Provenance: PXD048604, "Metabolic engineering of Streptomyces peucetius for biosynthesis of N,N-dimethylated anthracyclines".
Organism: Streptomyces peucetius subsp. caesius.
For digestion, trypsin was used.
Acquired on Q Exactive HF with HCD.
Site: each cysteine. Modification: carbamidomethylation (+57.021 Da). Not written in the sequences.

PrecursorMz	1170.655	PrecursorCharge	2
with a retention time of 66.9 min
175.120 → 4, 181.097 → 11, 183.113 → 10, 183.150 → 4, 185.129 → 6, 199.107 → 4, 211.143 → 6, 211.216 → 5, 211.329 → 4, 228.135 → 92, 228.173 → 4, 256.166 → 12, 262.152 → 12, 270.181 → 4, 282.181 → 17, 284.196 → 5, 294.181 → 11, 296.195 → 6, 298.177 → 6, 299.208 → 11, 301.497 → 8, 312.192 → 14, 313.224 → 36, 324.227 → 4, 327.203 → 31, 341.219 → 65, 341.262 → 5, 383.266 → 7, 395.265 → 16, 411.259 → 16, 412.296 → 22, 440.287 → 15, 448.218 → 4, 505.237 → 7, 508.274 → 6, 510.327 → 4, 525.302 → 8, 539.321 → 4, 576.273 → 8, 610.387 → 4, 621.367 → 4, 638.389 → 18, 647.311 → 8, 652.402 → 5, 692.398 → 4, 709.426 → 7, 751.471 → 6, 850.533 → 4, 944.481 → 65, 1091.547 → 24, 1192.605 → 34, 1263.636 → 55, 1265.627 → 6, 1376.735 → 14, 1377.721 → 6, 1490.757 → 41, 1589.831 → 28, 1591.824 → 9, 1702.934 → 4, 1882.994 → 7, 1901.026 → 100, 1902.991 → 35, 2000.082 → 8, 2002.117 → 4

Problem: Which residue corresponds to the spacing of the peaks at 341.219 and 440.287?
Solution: The interval measures 99.068 and matches valine (V), residue mass 99.068.

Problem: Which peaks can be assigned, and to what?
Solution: y1 = 175.12 | y2 = 262.15 | y4 = 448.22 | y5 = 505.24 | y6 = 576.27 | y7 = 647.31 | y10 = 944.48 | y11 = 1091.55 | y12 = 1192.61 | y13 = 1263.64 | y15 = 1490.76 | y16 = 1589.83 | y19 = 1901.03 | y20 = 2000.08 | b3 = 228.14 | b4 = 341.22 | b5 = 440.29 | b7 = 638.39 | b8 = 751.47 | b9 = 850.53 | y19-H2O = 1882.99 | a4 = 313.22 | a5 = 412.30 | int(PT-H2O) = 181.10 | int(AI) = 185.13 | int(PT) = 199.11 | int(LAA) = 256.17 | int(VAI) = 284.20 | int(PTL-H2O) = 294.18 | int(VPT) = 298.18 | int(PTL) = 312.19 | int(LVN) = 327.20 | int(VAIV) = 383.27 | int(IVPT) = 411.26 | int(PTLVN) = 525.30

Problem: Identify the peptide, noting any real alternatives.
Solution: GVAIVPTLVNIATFPSLAAGGESR
Probability correct: 0.99

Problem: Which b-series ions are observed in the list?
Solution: b3, b4, b5, b7, b8 and b9.

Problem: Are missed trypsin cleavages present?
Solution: None present.